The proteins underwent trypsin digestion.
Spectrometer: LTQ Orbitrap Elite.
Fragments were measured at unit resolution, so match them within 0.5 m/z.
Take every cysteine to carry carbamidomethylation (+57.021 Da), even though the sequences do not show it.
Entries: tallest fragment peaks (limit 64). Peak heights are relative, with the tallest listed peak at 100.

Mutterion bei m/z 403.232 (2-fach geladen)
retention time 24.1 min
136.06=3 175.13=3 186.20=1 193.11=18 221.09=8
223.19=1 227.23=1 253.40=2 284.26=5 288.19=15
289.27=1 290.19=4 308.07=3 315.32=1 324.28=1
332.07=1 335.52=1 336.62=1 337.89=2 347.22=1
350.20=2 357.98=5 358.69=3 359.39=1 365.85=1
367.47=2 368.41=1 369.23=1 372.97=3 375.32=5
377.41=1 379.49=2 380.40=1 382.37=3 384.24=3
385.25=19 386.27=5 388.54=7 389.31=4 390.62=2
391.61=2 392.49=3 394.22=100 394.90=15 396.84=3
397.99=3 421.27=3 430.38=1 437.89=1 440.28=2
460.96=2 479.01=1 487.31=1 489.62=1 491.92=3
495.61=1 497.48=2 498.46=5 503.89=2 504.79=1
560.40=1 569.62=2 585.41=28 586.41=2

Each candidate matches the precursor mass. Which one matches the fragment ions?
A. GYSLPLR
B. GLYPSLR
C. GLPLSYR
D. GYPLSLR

A, i.e. GYSLPLR.

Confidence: 98%
Interpreted peaks: precursor-18^2+ (394.22), y5 (585.41), y3 (385.25), a2 (193.11), y2 (288.19), b2 (221.09), y3 iso1 (386.27), b3-18 (290.19), immonium Y (136.06), b4 (421.27), b3 (308.07), y1 (175.13), y5 iso1 (586.41)